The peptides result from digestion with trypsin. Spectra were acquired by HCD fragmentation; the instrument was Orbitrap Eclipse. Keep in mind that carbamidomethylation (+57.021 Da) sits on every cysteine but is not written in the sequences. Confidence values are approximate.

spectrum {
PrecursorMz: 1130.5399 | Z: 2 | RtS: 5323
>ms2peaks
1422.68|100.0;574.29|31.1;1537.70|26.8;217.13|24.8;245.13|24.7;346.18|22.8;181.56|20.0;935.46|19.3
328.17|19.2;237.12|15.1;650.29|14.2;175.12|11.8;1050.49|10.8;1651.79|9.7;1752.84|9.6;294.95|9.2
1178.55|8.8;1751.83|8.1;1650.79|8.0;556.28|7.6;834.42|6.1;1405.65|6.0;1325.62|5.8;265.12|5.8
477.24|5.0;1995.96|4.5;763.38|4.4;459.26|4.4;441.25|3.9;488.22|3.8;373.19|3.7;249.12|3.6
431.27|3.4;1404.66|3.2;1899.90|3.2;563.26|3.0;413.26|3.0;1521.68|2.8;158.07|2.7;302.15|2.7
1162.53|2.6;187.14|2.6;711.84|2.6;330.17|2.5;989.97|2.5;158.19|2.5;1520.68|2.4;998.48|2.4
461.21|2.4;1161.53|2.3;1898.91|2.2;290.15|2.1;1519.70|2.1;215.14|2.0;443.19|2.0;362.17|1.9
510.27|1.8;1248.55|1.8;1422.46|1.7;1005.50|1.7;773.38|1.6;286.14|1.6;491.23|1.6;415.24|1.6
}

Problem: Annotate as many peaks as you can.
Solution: 175.12 = y1, 290.15 = y2, 563.26 = y4, 650.29 = y5, 763.38 = y6, 834.42 = y7, 1050.49 = y9, 1178.55 = y10, 1422.68 = y12, 711.84 = y12^2, 1537.70 = y13, 1650.79 = y14, 1751.83 = y15, 1898.91 = y16, 1995.96 = y17, 998.48 = y17^2, 265.12 = b2, 362.17 = b3, 1161.53 = y10-17, 1404.66 = y12-18, 1405.65 = y12-17, 1519.70 = y13-18, 1520.68 = y13-17, 989.97 = y17-17^2, 491.23 = b4-18, 237.12 = a2, 187.14 = int. TL-28, 215.14 = int. TL, 217.13 = int. PF-28, 245.13 = int. PF, 249.12 = int. FT, 328.17 = int. PFT-18, 330.17 = int. TLD, 346.18 = int. PFT, 373.19 = int. PFQ, 459.26 = int. PFTL, 477.24 = int. FTLD, 488.22 = int. DPFQ, 574.29 = int. PFTLD, 1162.53 = y10-17+i, 1521.68 = y13-17+i, 1651.79 = y14+i, 1752.84 = y15+i, 1899.90 = y16+i

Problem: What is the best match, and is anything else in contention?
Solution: {"TYPFTLDPFQDTAISCIDR": "high, 99%"}

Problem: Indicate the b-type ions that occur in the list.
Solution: b2 and b3.

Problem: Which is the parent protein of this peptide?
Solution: ATP-dependent RNA helicase DOB1 (MTR4, P47047), residues 145 to 163.